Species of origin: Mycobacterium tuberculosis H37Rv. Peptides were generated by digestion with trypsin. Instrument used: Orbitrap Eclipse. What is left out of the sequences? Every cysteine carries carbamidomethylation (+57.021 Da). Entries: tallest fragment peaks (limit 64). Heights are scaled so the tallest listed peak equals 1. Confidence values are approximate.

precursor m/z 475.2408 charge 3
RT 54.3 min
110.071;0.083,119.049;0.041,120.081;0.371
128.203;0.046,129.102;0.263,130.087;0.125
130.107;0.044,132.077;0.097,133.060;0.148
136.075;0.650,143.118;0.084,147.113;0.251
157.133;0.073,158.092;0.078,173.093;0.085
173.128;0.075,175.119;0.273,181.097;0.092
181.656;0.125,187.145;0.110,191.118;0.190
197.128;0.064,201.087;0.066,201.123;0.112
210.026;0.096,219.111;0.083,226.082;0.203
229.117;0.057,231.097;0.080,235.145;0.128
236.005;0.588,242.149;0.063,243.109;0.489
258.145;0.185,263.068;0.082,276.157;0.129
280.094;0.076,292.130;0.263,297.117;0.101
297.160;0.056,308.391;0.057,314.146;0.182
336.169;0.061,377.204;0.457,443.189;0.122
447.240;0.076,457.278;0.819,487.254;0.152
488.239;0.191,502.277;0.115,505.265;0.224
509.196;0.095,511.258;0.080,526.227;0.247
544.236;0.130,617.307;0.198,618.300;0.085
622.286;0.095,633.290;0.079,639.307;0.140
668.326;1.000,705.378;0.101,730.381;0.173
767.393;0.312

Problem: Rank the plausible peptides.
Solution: NQAETLVYQTEK [99%]

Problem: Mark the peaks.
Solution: y(1)-H2O 129.102; y(1)-NH3 130.087; y(1)-H2O M+1 130.107; immonium Y 136.075; y(1) 147.113; internal AE-CO 173.093; internal AE 201.087; b(2)-NH3 226.082; internal ET 231.097; b(2) 243.109; y(2)-H2O 258.145; y(2) 276.157; internal YQ 292.130; b(3)-NH3 297.117; b(3) 314.146; y(3) 377.204; b(4) 443.189; y(4)-H2O 487.254; y(4)-NH3 488.239; y(4) 505.265; b(5)-H2O 526.227; b(5) 544.236; b(6)-H2O 639.307; y(5) 668.326; y(6) 767.393

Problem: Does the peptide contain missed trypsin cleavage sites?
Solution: There are none.

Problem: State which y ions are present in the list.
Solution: y1, y2, y3, y4, y5 and y6.

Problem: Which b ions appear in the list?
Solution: b2, b3, b4 and b5.